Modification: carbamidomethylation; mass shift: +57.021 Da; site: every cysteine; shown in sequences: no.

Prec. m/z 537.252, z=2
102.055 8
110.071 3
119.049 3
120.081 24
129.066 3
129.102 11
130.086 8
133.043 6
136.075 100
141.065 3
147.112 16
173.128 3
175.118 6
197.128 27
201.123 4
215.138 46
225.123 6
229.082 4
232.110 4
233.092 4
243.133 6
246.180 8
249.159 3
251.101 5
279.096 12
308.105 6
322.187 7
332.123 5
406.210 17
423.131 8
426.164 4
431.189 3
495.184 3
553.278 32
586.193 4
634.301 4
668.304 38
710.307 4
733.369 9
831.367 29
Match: ELYDFCVK
Confidence in the match: secure
Runners-up: n/a
Modifications: only the fixed ones | Formula: C49H72N10O15S | Bond coverage: 5 of 7 | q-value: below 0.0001 | From protein: Uncharacterized protein LOC116291718 (LOC116291718, A0A6P8HIT8) | Residues: 39-46
Interpreted peaks:
102.055 8 = a1
110.071 3 = unassigned
119.049 3 = unassigned
120.081 24 = imm(F)
129.066 3 = unassigned
129.102 11 = y1-H2O
130.086 8 = y1-NH3
133.043 6 = imm(C(cam))
136.075 100 = imm(Y)
141.065 3 = unassigned
147.112 16 = y1
173.128 3 = unassigned
175.118 6 = unassigned
197.128 27 = unassigned
201.123 4 = unassigned
215.138 46 = a2
225.123 6 = b2-H2O
229.082 4 = unassigned
232.110 4 = unassigned
233.092 4 = unassigned
243.133 6 = b2
246.180 8 = y2
249.159 3 = unassigned
251.101 5 = int. YD-CO
279.096 12 = int. YD
308.105 6 = int. FC
322.187 7 = unassigned
332.123 5 = unassigned
406.210 17 = y3
423.131 8 = int. DFC
426.164 4 = int. YDF
431.189 3 = unassigned
495.184 3 = unassigned
553.278 32 = y4
586.193 4 = int. YDFC
634.301 4 = unassigned
668.304 38 = unassigned
710.307 4 = unassigned
733.369 9 = unassigned
831.367 29 = y6

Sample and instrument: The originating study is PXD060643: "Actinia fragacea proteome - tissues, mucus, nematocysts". Source organism: Actinia fragacea. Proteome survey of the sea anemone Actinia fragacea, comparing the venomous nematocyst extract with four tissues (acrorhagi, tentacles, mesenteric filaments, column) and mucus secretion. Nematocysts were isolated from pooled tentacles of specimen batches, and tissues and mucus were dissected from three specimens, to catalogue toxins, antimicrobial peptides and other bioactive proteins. Digestion: trypsin. MS instrument: Q Exactive HF.